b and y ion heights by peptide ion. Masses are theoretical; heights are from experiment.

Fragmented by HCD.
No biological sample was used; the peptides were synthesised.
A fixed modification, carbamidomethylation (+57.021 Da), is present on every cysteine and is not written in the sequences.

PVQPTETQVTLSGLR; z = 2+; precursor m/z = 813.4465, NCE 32
175.119 13 y1
197.128 38 b2
325.187 53 b3
422.240 3 b4
432.257 3 y4
545.341 3 y5
646.388 17 y6
651.357 10 y12²⁺
745.457 11 y7
873.515 11 y8
974.563 20 y9
1103.605 11 y10
1204.653 10 y11
1301.706 100 y12
1429.765 4 y13

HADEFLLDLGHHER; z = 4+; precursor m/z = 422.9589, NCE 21
175.119 2 y1
209.103 2 b2
221.114 1 y3²⁺
250.133 1 y6³⁺
288.475 1 y7³⁺
289.643 2 y4²⁺
300.624 2 b5²⁺
304.162 1 y2
318.154 5 y5²⁺
324.130 2 b3
326.170 8 y8³⁺
357.166 2 b6²⁺
363.865 5 y9³⁺
374.696 18 y6²⁺
412.888 1 y10³⁺
413.708 1 b7²⁺
432.210 49 y7²⁺
441.220 4 y3
453.173 23 b4
488.752 100 y8²⁺
494.244 1 y12³⁺
545.294 24 y9²⁺
578.279 2 y4
600.241 48 b5
618.828 1 y10²⁺
635.301 4 y5
713.325 16 b6
748.385 1 y6
863.412 1 y7
941.436 1 b8

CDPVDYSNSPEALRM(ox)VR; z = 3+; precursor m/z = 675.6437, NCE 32
175.119 4 y1
276.065 35 b2
373.118 9 b3
381.226 1 y6²⁺
421.223 1 y3
472.186 1 b4
494.274 1 y8²⁺
537.790 3 y9²⁺
587.213 1 b5
594.811 7 y10²⁺
638.327 27 y11²⁺
719.859 45 y12²⁺
777.372 88 y13²⁺
826.907 32 y14²⁺
875.433 100 y15²⁺
932.947 4 y16²⁺

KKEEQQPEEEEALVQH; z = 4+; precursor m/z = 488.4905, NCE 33
129.102 22 b2²⁺
156.077 100 y1
192.106 3 y3²⁺
248.648 9 y4²⁺
257.197 2 b2
284.135 18 y2
284.166 1 y5²⁺
322.174 1 b5²⁺
383.204 46 y3
386.203 4 b6²⁺
434.730 4 b7²⁺
496.288 26 y4
499.251 14 b8²⁺
563.772 19 b9²⁺
567.325 16 y5
590.778 1 y10²⁺
628.294 17 b10²⁺
643.341 5 b5
692.815 9 b11²⁺
696.367 3 y6
728.334 4 b12²⁺
771.400 16 b6
825.410 1 y7
868.452 1 b7
997.495 3 b8
1126.537 1 b9
1255.580 1 b10

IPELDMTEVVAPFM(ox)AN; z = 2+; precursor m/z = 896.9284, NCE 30
133.061 8 y1
204.098 10 y2
340.187 17 b3
351.133 35 y3
568.298 9 b5
595.254 100 y5
666.292 49 y6
765.360 9 y7
929.428 27 b8
1028.497 33 b9
1127.565 17 b10
1198.602 21 b11

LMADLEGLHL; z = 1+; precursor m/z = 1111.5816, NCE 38
245.132 27 b2
269.161 100 y2
316.169 6 b3
382.245 5 y3
431.196 29 b4
439.266 10 y4
544.280 4 b5
568.309 4 y5
730.344 5 b7

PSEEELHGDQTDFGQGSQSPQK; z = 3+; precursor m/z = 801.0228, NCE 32
147.113 13 y1
185.092 41 b2
275.171 6 y2
314.135 16 b3
372.224 100 y3
411.685 8 b7²⁺
430.217 3 y8²⁺
443.177 12 b4
459.256 40 y4
497.709 19 b9²⁺
561.739 20 b10²⁺
572.220 16 b5
587.315 12 y5
612.262 12 b11²⁺
640.299 4 y12²⁺
669.776 64 b12²⁺
674.347 20 y6
685.304 20 b6
731.368 99 y7
743.310 5 b13²⁺
771.821 6 b14²⁺
822.363 23 b7
835.850 7 b15²⁺
858.882 16 y16²⁺
879.384 10 b8
915.424 7 y17²⁺
916.448 77 y9
994.411 15 b9
1044.467 5 y19²⁺
1063.517 39 y10
1108.988 6 y20²⁺
1122.470 10 b10
1152.504 19 y21²⁺
1178.544 24 y11
1223.517 7 b11
1279.591 10 y12
1338.544 22 b12
1407.650 6 y13
1485.613 8 b13
1542.634 6 b14
1579.698 13 y15

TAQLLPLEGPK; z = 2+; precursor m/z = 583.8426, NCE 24
147.113 17 y1
173.092 22 b2
301.151 32 b3
301.187 7 y3
320.687 8 y6²⁺
414.235 22 b4
430.230 5 y4
497.800 73 y9²⁺
527.319 17 b5
640.366 100 y6
753.451 44 y7
866.535 43 y8
994.593 10 y9

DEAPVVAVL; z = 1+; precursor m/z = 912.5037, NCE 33
231.170 16 y2
245.077 58 b2
302.207 1 y3
316.114 100 b3
401.276 4 y4
413.167 74 b4
512.235 69 b5
597.397 13 y6
611.304 64 b6
668.434 1 y7
682.341 54 b7
781.409 4 b8

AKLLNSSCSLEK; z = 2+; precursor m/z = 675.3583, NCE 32
147.113 32 y1
200.139 84 b2
276.155 16 y2
313.223 52 b3
389.239 7 y3
426.307 21 b4
476.271 10 y4
519.250 3 y9²⁺
540.350 5 b5
602.306 4 b11²⁺
636.302 12 y5
639.840 30 y11²⁺
723.334 21 y6
810.366 51 y7
924.409 100 y8
961.477 7 b9
1037.493 97 y9
1074.561 7 b10
1150.577 100 y10
1203.604 11 b11

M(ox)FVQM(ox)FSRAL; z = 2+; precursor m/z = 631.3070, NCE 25
132.102 4 y1
203.139 8 y2
295.111 73 b2
359.240 18 y3
394.180 91 b3
434.721 9 y7²⁺
446.272 29 y4
484.255 14 y8²⁺
522.238 15 b4
530.241 49 b8²⁺
557.789 3 y9²⁺
565.760 67 b9²⁺
593.341 38 y5
669.273 9 b5
740.376 40 y6
816.342 6 b6
868.435 100 y7
967.503 59 y8
1059.475 3 b8
1114.571 9 y9
1130.512 1 b9

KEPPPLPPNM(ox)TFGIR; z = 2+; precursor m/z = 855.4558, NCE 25
175.119 1 y1
258.145 1 b2
355.198 2 b3
452.250 1 b4
524.766 6 y9²⁺
629.834 2 y11²⁺
662.387 3 b6
678.361 13 y12²⁺
726.887 100 y13²⁺
791.408 4 y14²⁺
1048.524 10 y9
1258.661 4 y11
1355.714 3 y12
1452.767 1 y13

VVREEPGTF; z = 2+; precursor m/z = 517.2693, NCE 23
166.086 72 y1
199.144 7 b2
267.134 35 y2
307.169 1 b5²⁺
324.155 2 y3
355.245 4 b3
355.695 5 b6²⁺
384.206 4 b7²⁺
421.208 58 y4
434.730 100 b8²⁺
484.288 3 b4
613.330 86 b5
710.383 5 b6
767.405 49 b7
835.394 18 y7
868.452 88 b8
934.463 3 y8